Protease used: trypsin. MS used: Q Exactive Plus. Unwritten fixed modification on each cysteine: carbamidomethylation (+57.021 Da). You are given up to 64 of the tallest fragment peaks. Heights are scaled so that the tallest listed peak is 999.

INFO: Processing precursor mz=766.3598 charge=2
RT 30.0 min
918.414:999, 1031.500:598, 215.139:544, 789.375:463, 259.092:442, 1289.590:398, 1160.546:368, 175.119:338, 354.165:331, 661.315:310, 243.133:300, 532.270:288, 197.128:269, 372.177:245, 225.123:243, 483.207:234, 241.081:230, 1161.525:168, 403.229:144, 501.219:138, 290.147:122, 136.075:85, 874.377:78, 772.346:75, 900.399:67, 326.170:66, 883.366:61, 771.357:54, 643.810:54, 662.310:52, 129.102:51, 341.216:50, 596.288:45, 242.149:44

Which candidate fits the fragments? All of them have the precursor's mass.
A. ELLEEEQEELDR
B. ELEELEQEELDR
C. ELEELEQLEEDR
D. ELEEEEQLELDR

B, that is, ELEELEQEELDR.

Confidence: 0.99
Matched peaks: 175.119 -> y1 +R; 290.147 -> y2 +D; 403.229 -> y3 +L; 532.270 -> y4 +E; 661.315 -> y5 +E; 789.375 -> y6 +Q; 918.414 -> y7 +E; 1031.500 -> y8 +L; 1160.546 -> y9 +E; 1289.590 -> y10 +E; 243.133 -> b2 +EL; 372.177 -> b3 +E; 501.219 -> b4 +E; 771.357 -> y6-H2O; 772.346 -> y6-NH3; 900.399 -> y7-H2O; 225.123 -> b2-H2O; 354.165 -> b3-H2O; 483.207 -> b4-H2O; 596.288 -> b5-H2O; 215.139 -> a2; 241.081 -> int. EE-H2O; 259.092 -> int. EE